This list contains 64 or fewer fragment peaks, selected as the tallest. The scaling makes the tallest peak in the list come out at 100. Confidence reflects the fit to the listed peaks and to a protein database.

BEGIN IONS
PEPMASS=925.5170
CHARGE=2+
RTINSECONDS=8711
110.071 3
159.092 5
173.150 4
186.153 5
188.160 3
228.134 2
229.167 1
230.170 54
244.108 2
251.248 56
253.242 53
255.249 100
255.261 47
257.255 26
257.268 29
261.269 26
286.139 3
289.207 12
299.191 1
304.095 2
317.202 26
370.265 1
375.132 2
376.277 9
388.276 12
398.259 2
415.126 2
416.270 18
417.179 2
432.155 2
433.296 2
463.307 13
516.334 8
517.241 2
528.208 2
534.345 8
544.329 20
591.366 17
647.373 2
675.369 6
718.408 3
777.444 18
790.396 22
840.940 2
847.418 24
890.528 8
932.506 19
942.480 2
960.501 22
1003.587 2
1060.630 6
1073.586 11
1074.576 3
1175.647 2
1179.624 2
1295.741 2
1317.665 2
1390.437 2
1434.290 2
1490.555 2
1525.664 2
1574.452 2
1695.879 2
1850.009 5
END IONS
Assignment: (tmt)-SVQMDGLLWGASK(tmt) [very high, 99%]
Modified residues: a TMT 6/10/11-plex tag on the N-terminus and a TMT 6/10/11-plex tag on K13
Elemental formula: C77[13C]8H138N18[15N]2O23S
Calculated monoisotopic mass: 1849.0173 Da
Cleavages seen: 12 of 12
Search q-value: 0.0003
Neutral mass: 1849.019 Da
Residues the ladder does not order: none
Peak assignments:
376.277,y(1)
463.307,y(2)
534.345,y(3)
591.366,y(4)
777.444,y(5)
890.528,y(6)
1060.630,y(8)
317.202,b(1)
416.270,b(2)
544.329,b(3)
675.369,b(4)
790.396,b(5)
847.418,b(6)
960.501,b(7)
1073.586,b(8)
398.259,b(2)-18
289.207,a(1)
388.276,a(2)
516.334,a(3)
647.373,a(4)
932.506,a(7)
286.139,internal-DGL
304.095,internal-MDG
375.132,internal-QMD
417.179,internal-MDGL
432.155,internal-QMDG
159.092,imm(W)
230.170,cleaved tag

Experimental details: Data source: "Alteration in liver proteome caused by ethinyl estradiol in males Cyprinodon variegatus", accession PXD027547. The analysed material came from Cyprinodon variegatus. Sample details: run type: fraction series; material: liver; sex: male; TMT mix: 5 ethinyl estradiol 100 ng/L pools and 5 solvent control (DMSO) pools; time: 7 days exposure. Proteolysis was carried out with trypsin. MS instrument: LTQ Orbitrap Elite.